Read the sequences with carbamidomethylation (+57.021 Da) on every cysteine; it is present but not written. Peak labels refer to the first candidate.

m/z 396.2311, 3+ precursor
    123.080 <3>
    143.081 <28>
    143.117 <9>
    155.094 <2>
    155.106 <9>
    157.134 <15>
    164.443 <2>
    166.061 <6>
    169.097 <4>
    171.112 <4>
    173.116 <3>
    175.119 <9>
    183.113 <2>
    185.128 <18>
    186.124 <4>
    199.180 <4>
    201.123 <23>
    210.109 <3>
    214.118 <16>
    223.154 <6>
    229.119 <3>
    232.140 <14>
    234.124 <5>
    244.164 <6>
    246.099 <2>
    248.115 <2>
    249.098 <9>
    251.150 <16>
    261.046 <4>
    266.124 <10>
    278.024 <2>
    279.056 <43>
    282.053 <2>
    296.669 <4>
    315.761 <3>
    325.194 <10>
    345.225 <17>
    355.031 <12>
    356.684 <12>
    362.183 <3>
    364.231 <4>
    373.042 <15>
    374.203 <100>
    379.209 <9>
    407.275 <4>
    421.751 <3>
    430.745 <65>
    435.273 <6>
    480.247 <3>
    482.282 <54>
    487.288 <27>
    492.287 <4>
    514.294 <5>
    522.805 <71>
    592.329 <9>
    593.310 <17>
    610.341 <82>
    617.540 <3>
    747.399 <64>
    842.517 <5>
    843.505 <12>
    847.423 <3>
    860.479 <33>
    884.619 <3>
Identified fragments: 175.12: y1, 232.14: y2, 345.23: y3, 173.12: y3(2+), 482.28: y4, 610.34: y5, 747.40: y6, 374.20: y6(2+), 860.48: y7, 430.75: y7(2+), 487.29: y8(2+), 325.19: y8(3+), 522.81: y9(2+), 143.08: b1, 214.12: b2, 593.31: y5-NH3, 514.29: y9-NH3(2+), 186.12: a2, 143.12: int LG-CO, 157.13: int AI-CO, 171.11: int LG, 185.13: int AI, 223.15: int IH-CO, 251.15: int IH, 266.12: int HQ, 364.23: int IIH, 379.21: int IHQ, 435.27: int AIIH
Shortlist: {"(carb)-VAIIHQHLGR": "very strong"}
Mods: carbamylation on the N-terminus
Precursor mass error: -1.3 ppm
Explained intensity: 75%
Bond coverage: 9 of 9
Protein match: BRCA1-associated protein (BRAP, Q7Z569)
Neutral mass: 1185.671 Da
Order not fixed by the main ion series: none

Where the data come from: Organism(s): Homo sapiens. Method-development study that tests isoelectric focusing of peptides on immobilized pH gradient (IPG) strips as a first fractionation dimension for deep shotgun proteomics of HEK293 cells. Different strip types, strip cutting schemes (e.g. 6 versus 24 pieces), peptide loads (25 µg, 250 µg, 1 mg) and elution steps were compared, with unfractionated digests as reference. Recorded for this sample: run type: fraction series; strain: HEK293; material: cells; fraction: 18. Cleaved with trypsin. Fragmentation technique: HCD.